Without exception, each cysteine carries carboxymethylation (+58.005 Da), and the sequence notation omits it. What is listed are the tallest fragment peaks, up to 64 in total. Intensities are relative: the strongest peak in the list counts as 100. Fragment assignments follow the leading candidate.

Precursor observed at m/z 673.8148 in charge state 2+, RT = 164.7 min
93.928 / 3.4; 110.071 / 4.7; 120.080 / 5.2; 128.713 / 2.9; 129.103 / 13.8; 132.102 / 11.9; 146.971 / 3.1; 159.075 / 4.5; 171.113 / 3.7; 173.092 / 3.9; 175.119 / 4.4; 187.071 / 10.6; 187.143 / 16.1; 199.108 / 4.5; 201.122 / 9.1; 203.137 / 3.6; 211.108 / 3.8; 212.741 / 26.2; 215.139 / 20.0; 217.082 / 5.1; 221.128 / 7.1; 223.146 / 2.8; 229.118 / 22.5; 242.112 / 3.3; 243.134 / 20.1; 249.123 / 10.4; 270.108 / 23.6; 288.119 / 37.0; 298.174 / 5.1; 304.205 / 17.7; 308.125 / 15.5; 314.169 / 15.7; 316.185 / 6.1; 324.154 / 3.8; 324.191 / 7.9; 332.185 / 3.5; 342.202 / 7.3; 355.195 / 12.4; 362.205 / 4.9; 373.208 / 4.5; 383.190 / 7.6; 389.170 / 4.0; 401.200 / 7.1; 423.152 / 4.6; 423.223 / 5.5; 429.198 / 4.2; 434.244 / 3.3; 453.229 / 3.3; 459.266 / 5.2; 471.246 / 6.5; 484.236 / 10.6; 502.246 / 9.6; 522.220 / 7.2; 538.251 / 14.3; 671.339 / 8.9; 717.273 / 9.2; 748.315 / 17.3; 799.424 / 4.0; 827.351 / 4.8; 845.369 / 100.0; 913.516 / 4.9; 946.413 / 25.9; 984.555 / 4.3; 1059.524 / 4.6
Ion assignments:
- y7, 845.369
- b3, 288.119
- y8, 946.413
- b3-H2O, 270.108
- int EV, 229.118
- int TL, 215.139
- y6, 748.315
- int TL-CO, 187.143
- y2, 308.125
- int PPEVD, 538.251
- y1-H2O, 129.103
- b5-H2O, 484.236
- b2, 187.071
- b5, 502.246
- int EV-CO, 201.122
- b4-H2O, 383.190
- y4, 522.220
- b4, 401.200
- int TLT, 316.185
- int PPEV, 423.223
- int DT, 217.082
- int TLT-H2O, 298.174
- y7-H2O, 827.351
- y3, 423.152
- a4, 373.208
- a2, 159.075
- int TP, 199.108
- int PPE, 324.154
- int EV-H2O, 211.108
- int TP-CO, 171.113
Peptide matches:
- ADTLTPPEVDCK - 0.90
PTMs: only the fixed ones | Intensity explained: 63% | Bond coverage: 8 of 11 | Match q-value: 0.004 | Neutral mass: 1345.615 Da | Residues whose order the peaks leave open: A1-D2, P7-E8, C11-K12

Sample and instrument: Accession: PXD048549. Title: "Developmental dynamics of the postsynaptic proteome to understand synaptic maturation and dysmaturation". The study's record names Callithrix jacchus and Mus musculus. Enzyme used for proteolysis: trypsin. Fragmentation: HCD; instrument: Q Exactive HF-X.